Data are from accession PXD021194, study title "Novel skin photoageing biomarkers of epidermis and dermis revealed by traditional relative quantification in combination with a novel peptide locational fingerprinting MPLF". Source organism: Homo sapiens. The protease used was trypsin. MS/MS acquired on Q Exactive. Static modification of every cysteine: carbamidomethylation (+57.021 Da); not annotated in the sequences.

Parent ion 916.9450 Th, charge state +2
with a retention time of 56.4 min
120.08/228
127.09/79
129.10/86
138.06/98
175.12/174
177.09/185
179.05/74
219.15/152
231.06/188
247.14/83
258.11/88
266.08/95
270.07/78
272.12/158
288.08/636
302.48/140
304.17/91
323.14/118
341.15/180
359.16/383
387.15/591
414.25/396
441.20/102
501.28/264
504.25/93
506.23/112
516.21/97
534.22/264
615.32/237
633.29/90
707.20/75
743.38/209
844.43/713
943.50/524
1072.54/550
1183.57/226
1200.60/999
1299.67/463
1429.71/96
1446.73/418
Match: DDGVFVQEVTQNSPAAR (0.99)
PTMs: none
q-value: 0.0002
Organism: Homo sapiens
Ions assigned: 1200.60 is y11; 844.43 is y8; 288.08 is b3; 387.15 is b4; 1072.54 is y10; 943.50 is y9; 1299.67 is y12; 1446.73 is y13; 414.25 is y4; 359.16 is a4; 501.28 is y5; 534.22 is b5; 615.32 is y6; 120.08 is F immonium; 1183.57 is y11-NH3; 743.38 is y7; 231.06 is b2; 175.12 is y1; 272.12 is int(DGV); 219.15 is int(VF-CO); 506.23 is a5; 516.21 is b5-H2O; 1429.71 is y13-NH3; 504.25 is int(FVQE); 304.17 is int(GVF); 633.29 is b6; 258.11 is int(QE); 247.14 is int(VF); 270.07 is b3-H2O